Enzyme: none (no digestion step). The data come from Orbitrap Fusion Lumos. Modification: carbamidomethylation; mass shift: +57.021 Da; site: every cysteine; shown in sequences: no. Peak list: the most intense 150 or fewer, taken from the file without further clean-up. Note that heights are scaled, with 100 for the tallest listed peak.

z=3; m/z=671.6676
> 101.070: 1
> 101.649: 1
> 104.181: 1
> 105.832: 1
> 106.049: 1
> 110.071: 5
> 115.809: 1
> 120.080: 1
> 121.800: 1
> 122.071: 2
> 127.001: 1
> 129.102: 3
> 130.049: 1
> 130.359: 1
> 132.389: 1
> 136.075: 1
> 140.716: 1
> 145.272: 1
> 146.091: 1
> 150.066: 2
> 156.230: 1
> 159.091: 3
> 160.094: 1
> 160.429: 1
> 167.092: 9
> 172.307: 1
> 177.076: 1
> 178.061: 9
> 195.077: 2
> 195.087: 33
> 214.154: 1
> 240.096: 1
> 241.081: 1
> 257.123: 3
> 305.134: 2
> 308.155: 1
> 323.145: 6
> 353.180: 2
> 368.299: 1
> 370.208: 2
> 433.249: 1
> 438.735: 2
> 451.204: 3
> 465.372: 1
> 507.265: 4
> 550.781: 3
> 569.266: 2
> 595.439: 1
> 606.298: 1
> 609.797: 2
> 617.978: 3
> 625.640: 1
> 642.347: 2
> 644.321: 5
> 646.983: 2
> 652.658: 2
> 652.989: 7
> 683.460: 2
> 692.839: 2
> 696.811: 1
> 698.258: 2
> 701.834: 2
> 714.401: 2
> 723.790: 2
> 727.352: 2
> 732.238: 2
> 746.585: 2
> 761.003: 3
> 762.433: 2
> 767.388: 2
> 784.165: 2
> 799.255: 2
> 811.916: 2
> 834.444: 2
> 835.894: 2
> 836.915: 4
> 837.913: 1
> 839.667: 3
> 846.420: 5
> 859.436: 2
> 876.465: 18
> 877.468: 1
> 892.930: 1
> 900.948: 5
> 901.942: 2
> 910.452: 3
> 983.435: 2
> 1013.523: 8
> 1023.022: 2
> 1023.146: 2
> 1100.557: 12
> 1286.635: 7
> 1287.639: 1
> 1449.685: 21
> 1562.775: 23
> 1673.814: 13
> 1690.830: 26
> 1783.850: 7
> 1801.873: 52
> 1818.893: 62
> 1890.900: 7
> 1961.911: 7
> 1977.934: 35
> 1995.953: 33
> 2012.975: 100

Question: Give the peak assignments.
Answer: 106.05 = y1 +S, 876.47 = y8, 438.74 = y8²⁺, 1013.52 = y9 +H, 507.27 = y9²⁺, 1100.56 = y10 +S, 550.78 = y10²⁺, 1286.64 = y11 +W, 1449.69 = y12 +Y, 1562.78 = y13 +L, 1690.83 = y14 +Q, 1818.89 = y15 +Q, 652.66 = y16³⁺ +H, 195.09 = b2 +GH, 323.15 = b3 +Q, 451.20 = b4 +Q, 727.35 = b6 +LY, 569.27 = b9²⁺ +WSH, 859.44 = y8-NH3, 1673.81 = y14-NH3, 836.92 = y14-H2O²⁺, 1801.87 = y15-NH3, 900.95 = y15-H2O²⁺, 177.08 = b2-H2O, 305.13 = b3-H2O, 983.44 = b8-NH3, 1890.90 = b16-NH3, 167.09 = a2, 2012.98 = p, 257.12 = QQ internal, 370.21 = QQL internal, 714.40 = PRKFGQ internal, 101.07 = Imm-Q, 110.07 = Imm-H, 120.08 = Imm-F, 136.08 = Imm-Y, 159.09 = Imm-W, 160.09 = Imm-W M+1, 877.47 = y8 M+1, 1287.64 = y11 M+1

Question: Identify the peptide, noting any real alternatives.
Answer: GHQQLYWSHPRKFGQGS
Chance of being right: 99%